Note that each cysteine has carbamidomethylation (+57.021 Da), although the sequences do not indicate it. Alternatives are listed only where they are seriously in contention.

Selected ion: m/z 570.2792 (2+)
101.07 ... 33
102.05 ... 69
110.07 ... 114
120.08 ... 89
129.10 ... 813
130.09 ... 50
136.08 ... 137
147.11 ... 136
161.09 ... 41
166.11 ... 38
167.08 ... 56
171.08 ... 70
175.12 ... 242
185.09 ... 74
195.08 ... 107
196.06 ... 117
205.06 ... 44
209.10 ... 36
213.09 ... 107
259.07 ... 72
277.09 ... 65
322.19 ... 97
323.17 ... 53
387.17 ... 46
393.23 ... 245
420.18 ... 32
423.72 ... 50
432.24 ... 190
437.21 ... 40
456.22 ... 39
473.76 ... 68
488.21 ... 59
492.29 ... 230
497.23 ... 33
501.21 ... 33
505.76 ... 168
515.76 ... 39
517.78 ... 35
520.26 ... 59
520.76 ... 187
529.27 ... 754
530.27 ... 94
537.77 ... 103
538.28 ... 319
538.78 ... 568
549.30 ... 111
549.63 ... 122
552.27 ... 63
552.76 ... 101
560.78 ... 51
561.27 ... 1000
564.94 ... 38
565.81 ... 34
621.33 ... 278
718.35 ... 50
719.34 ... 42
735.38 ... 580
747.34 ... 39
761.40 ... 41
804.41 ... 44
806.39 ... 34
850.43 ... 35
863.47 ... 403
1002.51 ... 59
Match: EM(ox)KNEVAFR
Probability correct: 0.99
Next best: none
Mods: oxidation on M2; Elemental formula: C48H78N14O16S; Precursor mass error: -0.2 ppm; Share of listed intensity explained: 48%; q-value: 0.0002; Order not shown by the fragments: none
Annotation:
* 561.27 = p-H2O++
* 735.38 = y6
* 863.47 = y7
* 538.28 = p-CH4SO++
* 621.33 = y5
* 393.23 = y3
* 175.12 = y1
* 492.29 = y4
* 432.24 = y7++
* 505.76 = y8++
* 213.09 = b2-CH4SO
* 322.19 = y2
* 120.08 = imm(F)
* 259.07 = b2-H2O
* 102.05 = a1
* 473.76 = y8-CH4SO++
* 277.09 = b2
* 718.35 = y6-NH3
* 423.72 = y7-NH3++
* 387.17 = b3-H2O
* 719.34 = a6
* 747.34 = b6

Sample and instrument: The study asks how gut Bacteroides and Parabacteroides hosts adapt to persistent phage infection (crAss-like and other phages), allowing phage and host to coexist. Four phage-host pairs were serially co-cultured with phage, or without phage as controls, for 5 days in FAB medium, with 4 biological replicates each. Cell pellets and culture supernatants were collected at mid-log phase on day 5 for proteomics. Protease for the digest: trypsin. Recorded with HCD fragmentation (instrument: Orbitrap Exploris 480).